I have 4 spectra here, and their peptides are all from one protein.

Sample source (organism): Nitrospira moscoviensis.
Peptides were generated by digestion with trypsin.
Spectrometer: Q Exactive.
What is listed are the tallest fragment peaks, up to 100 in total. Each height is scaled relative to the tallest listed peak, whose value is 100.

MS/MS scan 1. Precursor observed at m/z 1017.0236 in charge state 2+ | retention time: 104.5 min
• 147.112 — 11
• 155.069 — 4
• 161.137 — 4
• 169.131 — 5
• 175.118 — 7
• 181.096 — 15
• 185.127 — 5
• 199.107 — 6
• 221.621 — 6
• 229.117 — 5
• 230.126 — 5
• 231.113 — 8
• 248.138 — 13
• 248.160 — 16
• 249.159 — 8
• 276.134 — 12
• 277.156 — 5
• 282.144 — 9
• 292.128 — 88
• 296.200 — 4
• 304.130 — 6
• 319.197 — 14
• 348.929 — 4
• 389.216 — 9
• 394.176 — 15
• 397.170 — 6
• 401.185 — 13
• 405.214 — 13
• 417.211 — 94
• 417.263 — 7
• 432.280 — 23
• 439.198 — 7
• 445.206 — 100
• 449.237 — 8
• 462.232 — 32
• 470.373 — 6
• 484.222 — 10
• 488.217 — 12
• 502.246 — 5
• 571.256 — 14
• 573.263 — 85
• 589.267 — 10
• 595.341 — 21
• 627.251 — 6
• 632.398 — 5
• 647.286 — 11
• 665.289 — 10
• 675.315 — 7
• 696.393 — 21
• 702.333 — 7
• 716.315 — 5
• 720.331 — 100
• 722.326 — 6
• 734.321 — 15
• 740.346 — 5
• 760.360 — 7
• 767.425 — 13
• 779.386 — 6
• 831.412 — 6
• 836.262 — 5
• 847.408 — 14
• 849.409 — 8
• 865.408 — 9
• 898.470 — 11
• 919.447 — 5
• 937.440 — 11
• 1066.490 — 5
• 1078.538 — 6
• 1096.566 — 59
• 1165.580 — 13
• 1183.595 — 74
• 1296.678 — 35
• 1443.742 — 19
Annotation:
m/z 147.11: y1 +K
m/z 248.16: y2 +T
m/z 319.20: y3 +A
m/z 432.28: y4 +L
m/z 595.34: y5 +Y
m/z 696.39: y6 +T
m/z 767.43: y7 +A
m/z 898.47: y8 +M
m/z 1096.57: y10 +PT
m/z 1183.60: y11 +S
m/z 1296.68: y12 +I
m/z 1443.74: y13 +F
m/z 462.23: b4
m/z 1165.58: y11-18
m/z 282.14: b3-17
m/z 445.21: b4-17
m/z 573.26: b5-17
m/z 720.33: b6-17
m/z 181.10: PT-18 internal
m/z 185.13: LA internal
m/z 199.11: PT internal
m/z 248.14: QF-28 internal
m/z 276.13: QF internal
m/z 292.13: YQ internal
m/z 304.13: TMA internal
m/z 389.22: QFI internal
m/z 401.19: PTMA internal
m/z 405.21: LYQ internal
m/z 439.20: YQF internal
m/z 449.24: ATYL internal
m/z 665.29: PTMATY internal
First choice: QGLYQFISPTMATYLATK (confidence 99%)

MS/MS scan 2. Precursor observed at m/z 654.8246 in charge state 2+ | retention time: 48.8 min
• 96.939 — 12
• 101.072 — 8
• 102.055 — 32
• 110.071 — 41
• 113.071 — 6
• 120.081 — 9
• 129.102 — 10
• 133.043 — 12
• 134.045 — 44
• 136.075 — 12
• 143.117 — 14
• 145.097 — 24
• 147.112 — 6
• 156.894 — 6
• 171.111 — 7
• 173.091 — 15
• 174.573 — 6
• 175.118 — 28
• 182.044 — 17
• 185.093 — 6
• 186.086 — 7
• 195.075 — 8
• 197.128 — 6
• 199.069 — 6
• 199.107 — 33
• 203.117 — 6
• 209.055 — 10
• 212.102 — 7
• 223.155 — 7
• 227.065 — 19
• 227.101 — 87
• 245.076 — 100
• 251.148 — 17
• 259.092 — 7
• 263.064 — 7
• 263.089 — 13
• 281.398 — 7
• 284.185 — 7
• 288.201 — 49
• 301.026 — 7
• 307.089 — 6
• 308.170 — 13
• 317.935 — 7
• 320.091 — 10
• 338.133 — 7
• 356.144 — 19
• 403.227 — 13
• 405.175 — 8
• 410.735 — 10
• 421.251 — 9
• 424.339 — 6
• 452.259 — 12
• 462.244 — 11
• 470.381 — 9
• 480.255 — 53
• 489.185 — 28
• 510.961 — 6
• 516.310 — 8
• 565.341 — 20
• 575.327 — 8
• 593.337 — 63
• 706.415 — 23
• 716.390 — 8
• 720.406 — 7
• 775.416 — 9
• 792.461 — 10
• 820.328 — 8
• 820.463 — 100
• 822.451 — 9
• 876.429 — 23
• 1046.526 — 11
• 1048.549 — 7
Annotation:
m/z 134.05: y1 +D
m/z 263.09: y2 +E
m/z 489.19: y4 +PE
m/z 173.09: b2 +TA
m/z 480.26: b5 +GLH
m/z 593.34: b6 +I
m/z 706.42: b7 +I
m/z 820.46: b8 +N
m/z 410.74: b8^2
m/z 245.08: y2-18
m/z 212.10: b3-18
m/z 462.24: b5-18
m/z 575.33: b6-18
m/z 145.10: a2
m/z 452.26: a5
m/z 565.34: a6
m/z 143.12: GL-28 internal
m/z 171.11: GL internal
m/z 199.11: PE-28 internal
m/z 223.16: LH-28 internal
m/z 227.10: PE internal
m/z 251.15: LH internal
m/z 259.09: EE internal
m/z 308.17: GLH internal
m/z 338.13: PEE-18 internal
m/z 356.14: PEE internal
m/z 421.25: GLHI internal
m/z 102.06: imm E
m/z 110.07: imm H
First choice: TAGLHIINPEED (confidence 99%)

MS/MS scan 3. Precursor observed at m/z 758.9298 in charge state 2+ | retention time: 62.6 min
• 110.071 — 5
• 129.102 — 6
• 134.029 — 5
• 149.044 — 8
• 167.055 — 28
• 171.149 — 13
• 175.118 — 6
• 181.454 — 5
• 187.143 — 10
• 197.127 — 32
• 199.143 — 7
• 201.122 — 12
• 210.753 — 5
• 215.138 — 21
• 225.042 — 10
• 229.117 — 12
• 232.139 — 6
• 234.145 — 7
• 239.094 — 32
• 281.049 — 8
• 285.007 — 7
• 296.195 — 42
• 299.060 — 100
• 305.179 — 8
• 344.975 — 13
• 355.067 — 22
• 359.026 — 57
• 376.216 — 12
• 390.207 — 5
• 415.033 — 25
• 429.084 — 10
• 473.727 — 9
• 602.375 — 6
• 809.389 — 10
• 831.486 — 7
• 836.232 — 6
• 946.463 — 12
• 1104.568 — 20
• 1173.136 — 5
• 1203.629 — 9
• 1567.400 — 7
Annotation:
m/z 234.15: y2 +SK
m/z 305.18: y3 +A
m/z 376.22: y4 +A
m/z 602.38: y6 +LL
m/z 831.49: y8 +TQ
m/z 1104.57: y11 +SAD
m/z 1203.63: y12 +V
m/z 215.14: b2 +LT
m/z 129.10: y1-18
m/z 197.13: b2-18
m/z 296.20: b3-18
m/z 187.14: a2
First choice: LTVVSADTQLLAASK (confidence 99%)

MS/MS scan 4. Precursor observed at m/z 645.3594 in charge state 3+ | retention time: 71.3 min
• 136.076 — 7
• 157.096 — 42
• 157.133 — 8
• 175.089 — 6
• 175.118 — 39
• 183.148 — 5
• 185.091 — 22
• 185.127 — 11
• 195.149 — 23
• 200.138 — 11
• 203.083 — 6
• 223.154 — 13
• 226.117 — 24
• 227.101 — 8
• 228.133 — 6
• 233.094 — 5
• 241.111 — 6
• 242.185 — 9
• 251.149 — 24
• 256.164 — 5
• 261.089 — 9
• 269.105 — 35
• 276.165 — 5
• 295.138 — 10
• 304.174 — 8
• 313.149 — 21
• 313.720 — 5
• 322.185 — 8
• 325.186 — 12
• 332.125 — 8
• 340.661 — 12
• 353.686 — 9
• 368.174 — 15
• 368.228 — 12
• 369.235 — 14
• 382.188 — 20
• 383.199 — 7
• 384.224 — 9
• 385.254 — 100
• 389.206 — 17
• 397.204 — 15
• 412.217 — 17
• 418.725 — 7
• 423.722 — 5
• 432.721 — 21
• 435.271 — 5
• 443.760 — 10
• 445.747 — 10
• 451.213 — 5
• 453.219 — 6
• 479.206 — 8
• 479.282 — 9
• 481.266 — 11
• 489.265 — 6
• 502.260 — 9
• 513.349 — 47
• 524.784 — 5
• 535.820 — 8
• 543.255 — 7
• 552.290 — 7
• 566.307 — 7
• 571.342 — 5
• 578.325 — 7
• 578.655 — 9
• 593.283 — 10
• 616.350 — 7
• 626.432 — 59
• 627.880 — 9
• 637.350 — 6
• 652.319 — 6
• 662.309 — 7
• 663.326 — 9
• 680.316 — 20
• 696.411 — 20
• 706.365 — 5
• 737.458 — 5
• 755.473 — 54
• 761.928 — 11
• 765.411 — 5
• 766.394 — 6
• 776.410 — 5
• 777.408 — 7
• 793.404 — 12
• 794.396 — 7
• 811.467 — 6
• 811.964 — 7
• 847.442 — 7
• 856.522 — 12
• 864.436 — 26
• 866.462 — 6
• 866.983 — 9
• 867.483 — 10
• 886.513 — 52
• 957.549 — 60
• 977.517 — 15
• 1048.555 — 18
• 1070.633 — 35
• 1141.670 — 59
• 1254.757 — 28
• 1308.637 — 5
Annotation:
m/z 175.12: y1 +R
m/z 385.25: y3 +PL
m/z 513.35: y4 +K
m/z 626.43: y5 +L
m/z 313.72: y5^2
m/z 755.47: y6 +E
m/z 886.51: y7 +M
m/z 443.76: y7^2
m/z 957.55: y8 +A
m/z 479.28: y8^2
m/z 1070.63: y9 +L
m/z 535.82: y9^2
m/z 1141.67: y10 +A
m/z 571.34: y10^2
m/z 1254.76: y11 +L
m/z 627.88: y11^2
m/z 696.41: y12^2 +H
m/z 761.93: y13^2 +M
m/z 811.47: y14^2 +V
m/z 616.35: y16^3 +PQ
m/z 185.09: b2 +SP
m/z 313.15: b3 +Q
m/z 412.22: b4 +V
m/z 543.26: b5 +M
m/z 680.32: b6 +H
m/z 340.66: b6^2
m/z 793.40: b7 +L
m/z 397.20: b7^2
m/z 864.44: b8 +A
m/z 432.72: b8^2
m/z 977.52: b9 +L
m/z 489.27: b9^2
m/z 1048.56: b10 +A
m/z 524.78: b10^2
m/z 1308.64: b12 +ME
m/z 368.23: y3-17
m/z 737.46: y6-18
m/z 369.24: y6-18^2
m/z 866.98: y15-17^2
m/z 295.14: b3-18
m/z 662.31: b6-18
m/z 157.10: a2
m/z 384.22: a4
m/z 652.32: a6
m/z 157.13: LA-28 internal
m/z 175.09: AM-28 internal
m/z 185.13: LA internal
m/z 200.14: QV-28 internal
m/z 203.08: AM internal
m/z 223.15: HL-28 internal
m/z 226.12: PQ internal
m/z 228.13: QV internal
m/z 233.09: ME-28 internal
m/z 241.11: MH-28 internal
m/z 242.19: LK internal
m/z 251.15: HL internal
m/z 256.16: ALA internal
m/z 261.09: ME internal
m/z 269.11: MH internal
m/z 322.19: HLA internal
m/z 325.19: PQV internal
m/z 332.13: AME internal
m/z 368.17: VMH internal
m/z 382.19: MHL internal
m/z 435.27: HLAL internal
m/z 593.28: PQVMH internal
m/z 706.37: PQVMHL internal
m/z 811.96: y14^2 iso1
m/z 867.48: y15-17^2 iso1
First choice: SPQVMHLALAMELKPLR (confidence 99%)

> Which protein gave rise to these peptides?
PIN domain-containing protein (NITMOv2_3173, A0A0K2GG26).

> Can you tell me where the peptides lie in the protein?
QGLYQFISPTMATYLATK (76-93), SPQVMHLALAMELKPLR (104-120), LTVVSADTQLLAASK (121-135), TAGLHIINPEED (136-147).

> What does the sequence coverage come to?
The covered part amounts to 62 of 147 residues (42%).